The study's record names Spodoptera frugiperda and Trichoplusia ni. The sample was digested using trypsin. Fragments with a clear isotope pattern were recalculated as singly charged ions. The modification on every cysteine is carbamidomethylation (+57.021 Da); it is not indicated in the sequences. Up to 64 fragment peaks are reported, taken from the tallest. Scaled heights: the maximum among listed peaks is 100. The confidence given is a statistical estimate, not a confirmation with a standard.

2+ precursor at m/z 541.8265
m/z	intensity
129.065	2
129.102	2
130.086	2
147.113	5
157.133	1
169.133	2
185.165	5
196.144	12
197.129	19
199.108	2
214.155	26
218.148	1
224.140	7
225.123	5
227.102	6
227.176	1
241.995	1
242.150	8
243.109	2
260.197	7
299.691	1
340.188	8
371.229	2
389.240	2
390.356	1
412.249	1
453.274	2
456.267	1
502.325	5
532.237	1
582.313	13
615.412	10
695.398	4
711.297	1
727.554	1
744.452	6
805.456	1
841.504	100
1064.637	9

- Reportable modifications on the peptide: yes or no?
  Nope.

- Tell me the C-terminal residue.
  Residue: lysine (K).

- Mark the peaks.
    147.113 y(1) +K
  260.197 y(2) +L
  389.240 y(3) +E
  502.325 y(4) +L
  615.412 y(5) +L
  744.452 y(6) +E
  841.504 y(7) +P
  242.150 b(2) +QL
  129.102 y(1)-H2O
  130.086 y(1)-NH3
  371.229 y(3)-H2O
  299.691 y(5)-NH3++
  412.249 y(7)-H2O++
  224.140 b(2)-H2O
  225.123 b(2)-NH3
  214.155 a(2)
  199.108 internal-PE-CO
  227.102 internal-PE
  227.176 internal-LL
  340.188 internal-LPE
  453.274 internal-LPEL
  582.313 internal-PELLE
  695.398 internal-PELLEL

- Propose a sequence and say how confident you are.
  QLPELLELK - almost certain, 99%

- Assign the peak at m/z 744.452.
  m/z 744.452 is due to y(6), that is, the last 6 residues (ELLELK), charge 1+.

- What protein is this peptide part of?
  Cohesin subunit SA-1 isoform X1 (LOC113498292, A0A7E5W0K6, Trichoplusia ni), residues 1011 to 1019.

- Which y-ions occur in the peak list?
  y1, y2, y3, y4, y5, y6 and y7.

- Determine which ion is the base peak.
  The m/z 841.504 peak is y(7), meaning the last 7 residues (PELLELK), charge 1+.